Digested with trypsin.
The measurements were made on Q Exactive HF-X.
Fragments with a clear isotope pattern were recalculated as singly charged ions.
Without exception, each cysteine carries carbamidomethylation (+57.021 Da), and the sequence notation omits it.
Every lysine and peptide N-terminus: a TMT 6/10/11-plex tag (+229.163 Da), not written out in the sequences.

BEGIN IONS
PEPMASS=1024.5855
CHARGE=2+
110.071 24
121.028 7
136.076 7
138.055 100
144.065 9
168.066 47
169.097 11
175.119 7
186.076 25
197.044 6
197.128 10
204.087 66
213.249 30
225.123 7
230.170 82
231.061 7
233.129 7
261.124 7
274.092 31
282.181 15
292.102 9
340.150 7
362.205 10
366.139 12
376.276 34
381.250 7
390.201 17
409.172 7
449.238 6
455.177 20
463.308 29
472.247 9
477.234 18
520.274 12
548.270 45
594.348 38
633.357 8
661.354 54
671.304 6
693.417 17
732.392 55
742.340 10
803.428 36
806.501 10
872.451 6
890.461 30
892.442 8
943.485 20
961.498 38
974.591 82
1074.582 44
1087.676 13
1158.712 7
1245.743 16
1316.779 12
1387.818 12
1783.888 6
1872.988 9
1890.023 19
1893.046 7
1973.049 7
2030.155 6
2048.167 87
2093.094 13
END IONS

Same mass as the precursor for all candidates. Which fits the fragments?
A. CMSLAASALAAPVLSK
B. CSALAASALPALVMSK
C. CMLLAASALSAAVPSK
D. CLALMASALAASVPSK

Answer: B

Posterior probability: 0.99
Annotation: 376.276 is y1 | 463.308 is y2 | 594.348 is y3 | 693.417 is y4 | 806.501 is y5 | 974.591 is y7 | 1087.676 is y8 | 1158.712 is y9 | 1245.743 is y10 | 1316.779 is y11 | 1387.818 is y12 | 390.201 is b1 | 477.234 is b2 | 548.270 is b3 | 661.354 is b4 | 732.392 is b5 | 803.428 is b6 | 890.461 is b7 | 961.498 is b8 | 1074.582 is b9 | 872.451 is b7-18 | 943.485 is b8-18 | 362.205 is a1 | 449.238 is a2 | 520.274 is a3 | 633.357 is a4 | 2048.167 is precursor | 169.097 is int(PA) | 282.181 is int(ALP) | 381.250 is int(PALV) | 230.170 is cleaved tag